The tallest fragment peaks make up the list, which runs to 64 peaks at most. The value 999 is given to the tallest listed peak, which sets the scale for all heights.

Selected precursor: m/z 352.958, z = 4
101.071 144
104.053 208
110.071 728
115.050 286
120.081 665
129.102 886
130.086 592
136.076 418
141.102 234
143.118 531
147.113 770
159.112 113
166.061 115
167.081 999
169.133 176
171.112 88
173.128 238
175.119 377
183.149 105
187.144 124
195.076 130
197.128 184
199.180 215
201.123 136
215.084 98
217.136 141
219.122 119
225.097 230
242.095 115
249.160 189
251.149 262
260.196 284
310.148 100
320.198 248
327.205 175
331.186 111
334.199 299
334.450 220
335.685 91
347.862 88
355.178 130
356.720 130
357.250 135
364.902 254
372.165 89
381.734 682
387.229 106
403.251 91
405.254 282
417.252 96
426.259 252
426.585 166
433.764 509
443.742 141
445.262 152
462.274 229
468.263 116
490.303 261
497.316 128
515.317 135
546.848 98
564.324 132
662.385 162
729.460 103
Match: QMLIHQGK[+114.0429]VLK - high, 90%
Modified residues: a diglycine remnant of ubiquitin on K8 | Chemical formula: C62H109N19O16S | Intensity explained: 27% | Bonds covered: 3 of 10 | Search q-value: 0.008 | Order taken from the database: Q1-I4, H5-V9
Labelled peaks: 147.113 is y1 +K, 260.196 is y2 +L, 462.274 is y7 2+, 129.102 is y1-H2O, 130.086 is y1-NH3, 242.095 is b2-H2O, 355.178 is b3-H2O, 468.263 is b4-H2O, 101.071 is a1, 104.053 is M immonium, 110.071 is H immonium

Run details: The biological material was derived from Arabidopsis thaliana. Peptides were generated by digestion with trypsin. Recorded with HCD fragmentation (instrument: Q Exactive Plus).